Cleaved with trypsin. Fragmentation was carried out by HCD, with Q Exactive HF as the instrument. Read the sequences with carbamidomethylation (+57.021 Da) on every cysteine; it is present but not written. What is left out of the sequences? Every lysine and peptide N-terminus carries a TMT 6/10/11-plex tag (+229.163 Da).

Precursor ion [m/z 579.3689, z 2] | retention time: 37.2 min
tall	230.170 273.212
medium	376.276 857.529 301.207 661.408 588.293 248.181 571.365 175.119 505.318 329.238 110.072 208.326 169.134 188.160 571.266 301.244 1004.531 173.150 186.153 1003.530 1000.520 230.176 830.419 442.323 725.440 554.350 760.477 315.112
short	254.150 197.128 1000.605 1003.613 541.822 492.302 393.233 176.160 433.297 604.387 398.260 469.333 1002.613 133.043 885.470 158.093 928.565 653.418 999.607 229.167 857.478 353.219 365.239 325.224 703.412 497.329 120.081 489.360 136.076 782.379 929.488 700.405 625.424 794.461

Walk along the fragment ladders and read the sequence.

The neutral mass is 1156.723 Da for the 2+ precursor at m/z 579.3689.

We read the y series from the C-terminus, starting from water plus a proton (19.018):
y1 376.276: +357.258 = K(+229.16)
y2 505.318: +129.042 = E
y3 604.387: +99.069 = V
y4 661.408: +57.021 = G
y5 760.477: +99.069 = V
y6 857.529: +97.052 = P
Step from the last y ion to MH+: 300.20 = A with the terminal +229.16

b fragments, read from the N-terminus, starting with one proton (1.007):
b1 301.207: +300.200 = A with the terminal +229.16
b2 398.260: +97.053 = P
b3 497.329: +99.069 = V
b4 554.350: +57.021 = G
b5 653.418: +99.068 = V
Gap from the last b ion to MH+ - H2O: 486.30 = a gap that could be E + K(+229.16)

Peptide: APVGVEK | calculated mass: 1156.722 Da.

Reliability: 99%
Assigned peaks:
230.170  whole tag
254.150  internal-PVG
273.212  a1
301.207  b1
353.219  internal-PVGV
376.276  y1
398.260  b2
469.333  a3
497.329  b3
505.318  y2
554.350  b4
604.387  y3
625.424  a5
653.418  b5
661.408  y4
760.477  y5
857.529  y6